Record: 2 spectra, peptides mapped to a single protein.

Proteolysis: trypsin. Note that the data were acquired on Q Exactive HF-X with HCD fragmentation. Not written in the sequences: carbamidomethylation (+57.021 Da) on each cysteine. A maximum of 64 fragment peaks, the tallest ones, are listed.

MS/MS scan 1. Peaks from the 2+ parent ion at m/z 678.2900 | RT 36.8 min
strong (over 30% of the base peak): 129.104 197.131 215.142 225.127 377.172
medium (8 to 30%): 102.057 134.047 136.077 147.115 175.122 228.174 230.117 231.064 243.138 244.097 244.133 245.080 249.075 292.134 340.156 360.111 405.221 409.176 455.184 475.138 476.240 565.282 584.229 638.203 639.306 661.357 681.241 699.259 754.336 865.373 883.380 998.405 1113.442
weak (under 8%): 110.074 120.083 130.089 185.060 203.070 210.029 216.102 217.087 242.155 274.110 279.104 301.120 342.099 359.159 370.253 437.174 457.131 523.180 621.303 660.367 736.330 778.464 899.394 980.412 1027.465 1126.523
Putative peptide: ELDDEDYVKDD
Match probability: 99%
Next best: none in contention
Marked peaks: a1+ at 102.057, y1+ at 134.047, imm Y at 136.077, a2+ at 215.142, DE-CO internal at 217.087, b2-H2O+ at 225.127, VK internal at 228.174, y2-H2O+ at 231.064, b2+ at 243.138, KD internal at 244.133, DE internal at 245.080, y2+ at 249.075, DY internal at 279.104, b3-H2O+ at 340.156, DDE-H2O internal at 342.099, y3-H2O+ at 359.159, DDE internal at 360.111, y3+ at 377.172, b4-H2O+ at 455.184, DDED internal at 475.138, y4+ at 476.240, b5-H2O+ at 584.229, y5-H2O+ at 621.303, y5+ at 639.306, b6-H2O+ at 699.259, y6-H2O+ at 736.330, y6+ at 754.336, y7-H2O+ at 865.373, y7+ at 883.380, y8+ at 998.405, y9+ at 1113.442

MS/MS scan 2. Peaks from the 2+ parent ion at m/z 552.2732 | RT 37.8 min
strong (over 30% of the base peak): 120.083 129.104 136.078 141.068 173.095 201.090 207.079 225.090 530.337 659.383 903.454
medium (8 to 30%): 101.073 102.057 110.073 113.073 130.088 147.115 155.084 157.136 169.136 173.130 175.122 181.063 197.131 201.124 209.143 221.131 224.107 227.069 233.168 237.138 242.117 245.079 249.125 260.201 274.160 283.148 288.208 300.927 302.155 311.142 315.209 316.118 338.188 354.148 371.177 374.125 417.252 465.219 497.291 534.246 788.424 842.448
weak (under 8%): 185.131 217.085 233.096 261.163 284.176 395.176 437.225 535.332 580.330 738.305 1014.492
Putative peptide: AEDEEIELR
Match probability: 99%
Next best: none in contention
Marked peaks: imm E at 102.057, a2+ at 173.095, y1+ at 175.122, b2+ at 201.090, y2+ at 288.208, b3+ at 316.118, EDE internal at 374.125, y3+ at 417.252, y4+ at 530.337, y5+ at 659.383, y6+ at 788.424, y7+ at 903.454, y8-H2O+ at 1014.492

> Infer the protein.
DNA-directed RNA polymerase subunit beta (rpoB, A0A1D2JV75, Brochothrix thermosphacta).

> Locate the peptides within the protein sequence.
AEDEEIELR (1145-1153), ELDDEDYVKDD (1154-1164).

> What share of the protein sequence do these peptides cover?
A total of 20 of 1186 residues (2%).